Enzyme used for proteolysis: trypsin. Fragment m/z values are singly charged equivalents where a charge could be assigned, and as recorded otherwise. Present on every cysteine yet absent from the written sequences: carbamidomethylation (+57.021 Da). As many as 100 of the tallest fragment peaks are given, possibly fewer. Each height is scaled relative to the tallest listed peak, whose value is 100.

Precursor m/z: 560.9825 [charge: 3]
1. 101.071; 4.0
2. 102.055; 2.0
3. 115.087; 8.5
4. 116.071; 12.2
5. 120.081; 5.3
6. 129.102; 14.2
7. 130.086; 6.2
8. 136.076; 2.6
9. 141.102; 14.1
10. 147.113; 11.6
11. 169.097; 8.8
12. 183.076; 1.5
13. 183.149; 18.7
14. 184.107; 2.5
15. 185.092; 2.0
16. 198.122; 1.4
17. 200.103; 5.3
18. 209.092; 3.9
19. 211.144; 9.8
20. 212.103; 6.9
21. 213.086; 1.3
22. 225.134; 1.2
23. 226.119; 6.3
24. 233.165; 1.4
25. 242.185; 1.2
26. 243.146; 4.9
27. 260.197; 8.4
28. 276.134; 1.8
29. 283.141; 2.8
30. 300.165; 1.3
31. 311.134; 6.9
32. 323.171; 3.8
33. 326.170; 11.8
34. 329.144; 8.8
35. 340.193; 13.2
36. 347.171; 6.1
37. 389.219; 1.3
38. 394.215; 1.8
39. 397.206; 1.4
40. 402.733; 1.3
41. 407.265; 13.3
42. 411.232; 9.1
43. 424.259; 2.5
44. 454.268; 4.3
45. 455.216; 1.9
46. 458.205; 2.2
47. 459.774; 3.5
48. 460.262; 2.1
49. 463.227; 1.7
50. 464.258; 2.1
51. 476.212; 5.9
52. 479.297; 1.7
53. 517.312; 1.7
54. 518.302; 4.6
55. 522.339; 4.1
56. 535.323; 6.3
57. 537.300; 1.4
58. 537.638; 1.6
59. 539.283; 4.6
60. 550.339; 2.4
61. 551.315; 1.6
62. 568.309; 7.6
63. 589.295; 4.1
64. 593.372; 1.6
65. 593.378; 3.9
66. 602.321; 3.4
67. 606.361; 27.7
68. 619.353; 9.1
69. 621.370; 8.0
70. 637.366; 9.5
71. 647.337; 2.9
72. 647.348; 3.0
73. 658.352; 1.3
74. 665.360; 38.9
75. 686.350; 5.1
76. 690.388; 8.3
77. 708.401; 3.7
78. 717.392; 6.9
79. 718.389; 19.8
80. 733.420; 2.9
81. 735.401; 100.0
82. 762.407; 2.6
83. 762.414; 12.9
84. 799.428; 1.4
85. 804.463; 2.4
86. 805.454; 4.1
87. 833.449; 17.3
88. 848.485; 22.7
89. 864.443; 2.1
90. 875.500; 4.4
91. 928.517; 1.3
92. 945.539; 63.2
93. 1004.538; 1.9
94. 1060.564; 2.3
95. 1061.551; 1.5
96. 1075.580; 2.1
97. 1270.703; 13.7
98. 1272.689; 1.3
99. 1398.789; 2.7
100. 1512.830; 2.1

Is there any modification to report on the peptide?
None.

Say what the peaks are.
y1 = 147.113, y2 = 260.197, y3 = 407.265, y4 = 535.323, y5 = 606.361, y6 = 735.401, y7 = 848.485, y8 = 945.539, y9 = 1060.564, y11 = 1270.703, y12 = 1398.789, y13 = 1512.830, y14++ = 805.454, y14+++ = 537.300, b2 = 169.097, b3 = 283.141, b4 = 411.232, b6 = 621.370, b8 = 833.449, b10 = 1075.580, y1-H2O = 129.102, y1-NH3 = 130.086, y2-H2O = 242.185, y4-H2O = 517.312, y4-NH3 = 518.302, y6-H2O = 717.392, b7-H2O = 718.389, b9-H2O = 928.517, a2 = 141.102, a6 = 593.378, internal-PL-CO = 183.149, internal-PN-CO = 184.107, internal-DP-CO = 185.092, internal-AQ = 200.103, internal-PL = 211.144, internal-PN = 212.103, internal-DP = 213.086, internal-NK = 243.146, internal-QF = 276.134, internal-EAQ-H2O = 311.134, internal-PLD = 326.170, internal-EAQ = 329.144, internal-AQF = 347.171, internal-QFL = 389.219, internal-KPLD = 454.268, internal-DPLE = 455.216, internal-EAQF = 476.212, internal-PLEAQ = 539.283, internal-PNKPLD = 665.360, internal-PLEAQF = 686.350, Q immonium = 101.071, E immonium = 102.055, F immonium = 120.081, y14+++ M+1 = 537.638

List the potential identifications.
1. APNKPLDPLEAQFLK 0.99